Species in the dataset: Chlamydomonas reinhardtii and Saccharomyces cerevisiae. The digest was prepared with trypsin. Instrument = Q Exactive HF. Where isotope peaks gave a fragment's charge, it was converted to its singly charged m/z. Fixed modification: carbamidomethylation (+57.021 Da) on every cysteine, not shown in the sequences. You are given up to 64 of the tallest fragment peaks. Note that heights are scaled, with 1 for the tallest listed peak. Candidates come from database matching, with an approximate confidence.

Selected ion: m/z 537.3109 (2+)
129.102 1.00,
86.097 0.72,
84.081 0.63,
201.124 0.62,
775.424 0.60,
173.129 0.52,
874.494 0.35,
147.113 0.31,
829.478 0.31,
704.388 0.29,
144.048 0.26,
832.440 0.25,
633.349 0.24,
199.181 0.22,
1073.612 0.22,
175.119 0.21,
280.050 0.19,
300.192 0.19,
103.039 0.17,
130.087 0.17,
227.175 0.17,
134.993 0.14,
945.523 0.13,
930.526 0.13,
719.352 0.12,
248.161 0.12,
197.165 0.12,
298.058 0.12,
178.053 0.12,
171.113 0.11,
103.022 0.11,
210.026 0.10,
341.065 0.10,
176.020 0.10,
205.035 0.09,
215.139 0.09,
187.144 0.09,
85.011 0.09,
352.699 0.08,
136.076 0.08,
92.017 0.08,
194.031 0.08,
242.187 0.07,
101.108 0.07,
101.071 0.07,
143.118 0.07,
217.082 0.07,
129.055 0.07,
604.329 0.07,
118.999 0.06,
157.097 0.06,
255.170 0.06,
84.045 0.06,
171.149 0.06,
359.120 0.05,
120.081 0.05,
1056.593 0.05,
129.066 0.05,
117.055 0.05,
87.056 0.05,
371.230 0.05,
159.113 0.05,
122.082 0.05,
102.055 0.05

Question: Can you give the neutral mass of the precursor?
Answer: M = (m/z − 1.00728) × 2 = 1072.607 Da.

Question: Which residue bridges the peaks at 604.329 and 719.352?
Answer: Delta = 115.023; match: aspartate (D) (residue mass 115.027).

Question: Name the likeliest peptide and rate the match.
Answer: KLIDENLTK, 0.90

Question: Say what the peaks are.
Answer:
84.05 → immonium E-H2O
84.08 → immonium K-NH3
86.10 → immonium L/I
87.06 → immonium N
101.11 → a1
102.06 → immonium E
129.10 → y1-H2O
130.09 → y1-NH3
147.11 → y1
242.19 → b2
248.16 → y2
604.33 → y5
719.35 → y6
832.44 → y7
945.52 → y8
1073.61 → prec

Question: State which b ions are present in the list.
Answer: b2.

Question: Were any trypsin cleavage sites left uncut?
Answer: The count is 1, after K1.

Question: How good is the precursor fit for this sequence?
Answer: m/z (calc) = 537.3137; error = -5.2 ppm.

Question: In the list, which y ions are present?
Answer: y1, y2, y5, y6, y7 and y8.